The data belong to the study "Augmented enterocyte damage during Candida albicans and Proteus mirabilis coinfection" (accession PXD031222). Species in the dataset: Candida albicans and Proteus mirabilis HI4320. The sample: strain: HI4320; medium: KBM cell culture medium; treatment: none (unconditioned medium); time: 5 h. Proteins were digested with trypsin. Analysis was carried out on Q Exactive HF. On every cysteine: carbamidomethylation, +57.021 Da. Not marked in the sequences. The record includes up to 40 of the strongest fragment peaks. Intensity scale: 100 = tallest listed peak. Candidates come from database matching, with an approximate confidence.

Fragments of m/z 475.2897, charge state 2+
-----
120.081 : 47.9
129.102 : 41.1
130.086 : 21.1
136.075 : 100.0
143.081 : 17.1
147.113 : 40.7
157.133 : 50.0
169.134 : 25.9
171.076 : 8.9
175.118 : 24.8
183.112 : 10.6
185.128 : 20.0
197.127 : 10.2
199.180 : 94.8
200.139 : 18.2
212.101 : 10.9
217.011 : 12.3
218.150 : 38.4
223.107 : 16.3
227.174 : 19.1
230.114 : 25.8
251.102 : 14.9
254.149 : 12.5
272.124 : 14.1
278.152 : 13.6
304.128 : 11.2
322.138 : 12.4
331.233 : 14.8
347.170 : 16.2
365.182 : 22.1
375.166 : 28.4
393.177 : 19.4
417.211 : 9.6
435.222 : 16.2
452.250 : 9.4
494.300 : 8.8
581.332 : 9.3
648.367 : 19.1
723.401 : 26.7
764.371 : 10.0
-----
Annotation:
ion	m/z
y1 +K	147.113
y2 +A	218.150
y3 +I	331.233
y4 +Y	494.300
y5 +S	581.332
y7 +AA	723.401
b2 +LL	227.174
y1-H2O	129.102
y1-NH3	130.086
y2-H2O	200.139
a2	199.180
internal-AAS-H2O	212.101
internal-AAS	230.114
internal-ASY-H2O	304.128
internal-ASY	322.138
internal-AASY	393.177
internal-ASYI	435.222
Y immonium	136.075
Peptide candidates:
- LLAASYIAK, 98%
Chemical formula: C45H76N10O12 | Calculated mass: 948.5644 Da | Explained intensity: 56% | Cleavages seen: 6 of 8 | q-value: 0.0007 | From protein: Exported protein (PMI0007, B4F2V3) | Location: 315-323 | Species: Proteus mirabilis | Observed mass: 948.565 Da | Order not fixed by the main ion series: none